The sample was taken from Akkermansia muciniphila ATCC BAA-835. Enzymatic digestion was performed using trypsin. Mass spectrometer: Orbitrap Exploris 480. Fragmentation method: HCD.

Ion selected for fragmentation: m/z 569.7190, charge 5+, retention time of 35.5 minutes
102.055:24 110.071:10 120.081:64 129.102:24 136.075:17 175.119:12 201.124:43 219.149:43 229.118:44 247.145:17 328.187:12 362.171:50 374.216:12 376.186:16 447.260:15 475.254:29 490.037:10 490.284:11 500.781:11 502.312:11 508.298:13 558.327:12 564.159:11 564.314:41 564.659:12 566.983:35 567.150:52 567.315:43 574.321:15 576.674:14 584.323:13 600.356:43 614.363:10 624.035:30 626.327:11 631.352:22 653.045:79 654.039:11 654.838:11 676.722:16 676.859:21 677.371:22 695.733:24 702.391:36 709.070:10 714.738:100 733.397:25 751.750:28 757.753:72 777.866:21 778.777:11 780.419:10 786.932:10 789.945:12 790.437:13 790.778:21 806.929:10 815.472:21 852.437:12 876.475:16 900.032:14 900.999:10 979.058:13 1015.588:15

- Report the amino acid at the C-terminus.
  The residue is arginine (R).

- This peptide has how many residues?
  Peptide length = 27 residues.

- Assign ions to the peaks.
  y(1) +R at 175.12, y(3) +AQ at 374.22, y(4) +K at 502.31, y(5) +E at 631.35, y(6) +A at 702.39, y(7) +L at 815.47, y(9) +SL at 1015.59, y(9)(2+) at 508.30, y(15)(3+) at 576.67, y(16)(2+) +A at 900.03, y(16)(3+) at 600.36, y(17)(3+) +A at 624.04, y(18)(2+) +S at 979.06, y(18)(3+) at 653.05, y(19)(3+) +A at 676.72, y(20)(3+) +G at 695.73, y(21)(3+) +G at 714.74, y(22)(3+) +E at 757.75, y(23)(3+) +V at 790.78, b(2) +VF at 247.15, b(3) +D at 362.17, b(4) +L at 475.25, b(5) +V at 574.32, b(20)(3+) at 677.37, a(2) at 219.15, a(4) at 447.26, int. SL at 201.12, int. DL at 229.12, int. DLV at 328.19, int. FDL at 376.19, imm. E at 102.06, imm. F at 120.08

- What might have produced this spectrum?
  1. VFDLVEGGASAASLREKVSLLAEKAQR, high, 99%